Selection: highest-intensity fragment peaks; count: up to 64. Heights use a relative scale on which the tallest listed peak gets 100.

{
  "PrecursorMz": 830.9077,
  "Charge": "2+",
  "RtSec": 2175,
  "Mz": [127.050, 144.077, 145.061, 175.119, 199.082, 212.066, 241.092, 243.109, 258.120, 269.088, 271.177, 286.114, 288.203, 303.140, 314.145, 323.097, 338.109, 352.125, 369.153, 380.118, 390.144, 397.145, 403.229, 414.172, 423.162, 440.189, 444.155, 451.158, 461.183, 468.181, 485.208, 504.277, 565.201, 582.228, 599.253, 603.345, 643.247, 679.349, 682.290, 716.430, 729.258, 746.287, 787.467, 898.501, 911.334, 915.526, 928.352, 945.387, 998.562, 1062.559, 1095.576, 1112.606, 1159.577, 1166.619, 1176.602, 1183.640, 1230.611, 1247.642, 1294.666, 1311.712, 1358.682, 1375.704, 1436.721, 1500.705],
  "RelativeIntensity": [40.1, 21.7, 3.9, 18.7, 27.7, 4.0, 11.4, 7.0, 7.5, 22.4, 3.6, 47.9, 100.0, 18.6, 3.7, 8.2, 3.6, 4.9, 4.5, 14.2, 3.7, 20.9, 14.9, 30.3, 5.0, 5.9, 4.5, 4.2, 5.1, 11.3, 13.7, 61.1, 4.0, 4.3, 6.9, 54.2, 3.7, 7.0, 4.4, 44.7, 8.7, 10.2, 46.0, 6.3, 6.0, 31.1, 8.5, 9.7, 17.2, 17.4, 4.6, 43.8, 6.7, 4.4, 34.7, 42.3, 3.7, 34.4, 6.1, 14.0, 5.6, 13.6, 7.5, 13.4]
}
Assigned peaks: 175.119 (y1+ +R), 288.203 (y2+ +L), 403.229 (y3+ +D), 504.277 (y4+ +T), 603.345 (y5+ +V), 716.430 (y6+ +L), 787.467 (y7+ +A), 915.526 (y8+ +Q), 1062.559 (y9+ +M[Oxidation]), 1176.602 (y10+ +N), 1247.642 (y11+ +A), 1375.704 (y12+ +Q), 286.114 (b2+ +[Carbamidomethyl]-NN), 414.172 (b3+ +Q), 485.208 (b4+ +A), 599.253 (b5+ +N), 746.287 (b6+ +M[Oxidation]), 945.387 (b8+ +QA), 271.177 (y2-NH3+), 898.501 (y8-NH3+), 998.562 (y9-CH4SO+), 1112.606 (y10-CH4SO+), 1159.577 (y10-NH3+), 1183.640 (y11-CH4SO+), 1230.611 (y11-NH3+), 1358.682 (y12-NH3+), 679.349 (y12-H2O++), 269.088 (b2-NH3+), 397.145 (b3-NH3+), 468.181 (b4-NH3+), 582.228 (b5-NH3+), 682.290 (b6-CH4SO+), 729.258 (b6-NH3+), 928.352 (b8-NH3+), 144.077 (a1+), 258.120 (a2+), 243.109 (NQ internal), 314.145 (NQA internal), 390.144 (NM[Oxidation]Q internal), 461.183 (QANM[Oxidation] internal)
Proposed peptide: [Carbamidomethyl]-NNQANM[Oxidation]QALVTDLR [very low, 25%]

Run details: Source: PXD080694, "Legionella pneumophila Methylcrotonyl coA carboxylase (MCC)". Species in the dataset: Legionella pneumophila subsp. pneumophila and Legionella pneumophila subsp. pneumophila str. Philadelphia 1. Sample conditions: strain: Philadelphia 1 (ATCC 33152); extract: StrepXT affinity purification, SDS-PAGE gel band. Enzyme used for proteolysis: trypsin. MS instrument: Orbitrap Exploris 240.